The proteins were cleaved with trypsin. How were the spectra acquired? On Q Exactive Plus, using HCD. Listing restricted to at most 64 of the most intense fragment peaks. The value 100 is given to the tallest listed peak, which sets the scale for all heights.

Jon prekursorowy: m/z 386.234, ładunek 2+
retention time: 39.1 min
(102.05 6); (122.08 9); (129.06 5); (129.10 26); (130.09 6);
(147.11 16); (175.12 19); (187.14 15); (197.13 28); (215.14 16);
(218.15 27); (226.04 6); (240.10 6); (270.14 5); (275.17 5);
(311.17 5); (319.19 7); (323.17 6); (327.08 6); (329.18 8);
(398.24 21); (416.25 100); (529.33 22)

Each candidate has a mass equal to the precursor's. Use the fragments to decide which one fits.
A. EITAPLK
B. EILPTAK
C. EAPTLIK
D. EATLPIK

Answer: B, EILPTAK. Matched b and y ions: 2 for A, 5 for B, 1 for C and 1 for D.

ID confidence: very strong, 99%
Assignments: {"102.05": "a1", "129.10": "y1-H2O", "130.09": "y1-NH3", "147.11": "y1", "215.14": "a2", "218.15": "y2", "270.14": "int. PTA", "319.19": "y3", "398.24": "y4-H2O", "416.25": "y4", "529.33": "y5"}